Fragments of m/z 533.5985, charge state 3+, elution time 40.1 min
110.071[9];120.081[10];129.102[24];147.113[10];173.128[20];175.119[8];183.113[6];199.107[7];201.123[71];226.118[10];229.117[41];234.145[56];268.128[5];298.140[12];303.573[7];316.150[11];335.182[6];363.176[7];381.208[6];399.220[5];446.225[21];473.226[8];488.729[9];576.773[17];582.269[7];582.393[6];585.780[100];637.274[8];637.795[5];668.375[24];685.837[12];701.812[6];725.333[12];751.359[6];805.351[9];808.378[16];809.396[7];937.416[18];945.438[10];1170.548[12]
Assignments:
147.113	y(1) +K
234.145	y(2) +S
446.225	y(4) +PD
751.359	y(7) +TGF
808.378	y(8) +G
945.438	y(9) +H
473.226	y(9)²⁺
1170.548	y(12) +PGA
585.780	y(12)²⁺
685.837	y(14)²⁺ +SL
229.117	b(2) +VE
316.150	b(3) +S
129.102	y(1)-H2O
576.773	y(12)-H2O²⁺
298.140	b(3)-H2O
201.123	a(2)
226.118	int(PGA)
363.176	int(PGAH)
110.071	imm(H)
120.081	imm(F)
Call: VESLPGAHGTGFPDSK (confidence 99%)
Modified residues: none; Chemical formula: C70H107N19O24; Theoretical neutral mass: 1597.7736 Da; Explained intensity: 72%; Cleavages seen: 9 of 15; Organism: Bos taurus; Observed mass: 1597.774 Da

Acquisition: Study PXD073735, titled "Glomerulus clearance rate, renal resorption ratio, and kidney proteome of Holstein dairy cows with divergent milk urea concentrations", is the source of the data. Sample organism: Bos taurus. The sample: strain: German Holstein; material: kidney cortex and medulla; medium: total mixed ration, 15% crude protein. Enzymatic digestion was performed using trypsin. Instrument of acquisition: Q Exactive HF.